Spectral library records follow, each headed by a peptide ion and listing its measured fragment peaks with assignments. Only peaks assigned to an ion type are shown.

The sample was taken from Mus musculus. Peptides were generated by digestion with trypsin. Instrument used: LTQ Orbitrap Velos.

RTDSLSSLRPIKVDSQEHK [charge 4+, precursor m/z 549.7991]
    266.1606=42 y2-H2O+
    284.1723=42 y2+
    373.1830=93 b3+
    395.2017=18 y3-H2O+
    442.2030=17 b4-H2O+
    444.2590=13 int(SSLR)
    460.2167=100 b4+
    485.2836=16 b13+++
    485.6204=18 b13+++ 13C
    508.7757=23 b9++
    545.2999=17 precursor-H2O++++
    573.3013=30 b5+
    610.2994=12 y5-H2O+
    613.8516=40 b11++
    628.3064=37 y5+
    642.3156=13 b6-H2O+
    660.3395=12 b6+
    669.3735=31 b12-NH3++
    677.8925=90 b12++
    743.3278=44 y6+
    747.3542=12 b7+
    784.9296=15 b14++
    999.5093=18 b9-NH3+
Probability correct: 99%